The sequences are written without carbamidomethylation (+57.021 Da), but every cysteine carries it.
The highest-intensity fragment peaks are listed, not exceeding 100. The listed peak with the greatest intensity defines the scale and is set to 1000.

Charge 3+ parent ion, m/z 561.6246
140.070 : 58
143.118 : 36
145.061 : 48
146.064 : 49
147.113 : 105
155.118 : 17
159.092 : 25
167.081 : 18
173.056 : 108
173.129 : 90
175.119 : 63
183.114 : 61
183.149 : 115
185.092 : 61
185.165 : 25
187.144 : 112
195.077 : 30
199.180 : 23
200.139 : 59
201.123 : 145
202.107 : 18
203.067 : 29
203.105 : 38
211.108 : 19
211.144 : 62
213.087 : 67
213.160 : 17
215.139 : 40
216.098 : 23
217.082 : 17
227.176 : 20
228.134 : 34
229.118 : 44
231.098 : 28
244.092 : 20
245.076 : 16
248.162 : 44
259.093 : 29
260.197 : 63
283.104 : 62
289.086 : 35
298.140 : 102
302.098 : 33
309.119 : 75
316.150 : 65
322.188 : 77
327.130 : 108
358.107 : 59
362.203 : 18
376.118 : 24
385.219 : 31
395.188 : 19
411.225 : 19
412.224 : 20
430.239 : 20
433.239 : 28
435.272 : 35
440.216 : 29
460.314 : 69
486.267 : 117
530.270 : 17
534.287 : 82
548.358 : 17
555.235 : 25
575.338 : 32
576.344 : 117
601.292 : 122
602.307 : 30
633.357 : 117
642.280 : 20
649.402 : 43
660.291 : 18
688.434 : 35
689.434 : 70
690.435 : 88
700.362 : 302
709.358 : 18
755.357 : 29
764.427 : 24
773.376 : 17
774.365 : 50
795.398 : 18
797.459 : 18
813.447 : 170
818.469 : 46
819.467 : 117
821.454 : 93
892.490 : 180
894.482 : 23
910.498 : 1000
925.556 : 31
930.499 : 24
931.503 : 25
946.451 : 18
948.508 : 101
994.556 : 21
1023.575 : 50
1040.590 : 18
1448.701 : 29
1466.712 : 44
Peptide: no confident match
Precursor neutral mass: 1681.852 Da

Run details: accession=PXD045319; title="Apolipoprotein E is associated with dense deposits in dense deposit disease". Sample from Homo sapiens. Conditions of this sample: material: laser-microdissected glomeruli (FFPE kidney biopsy); clinical group: C3 glomerulonephritis. The peptides result from digestion with trypsin.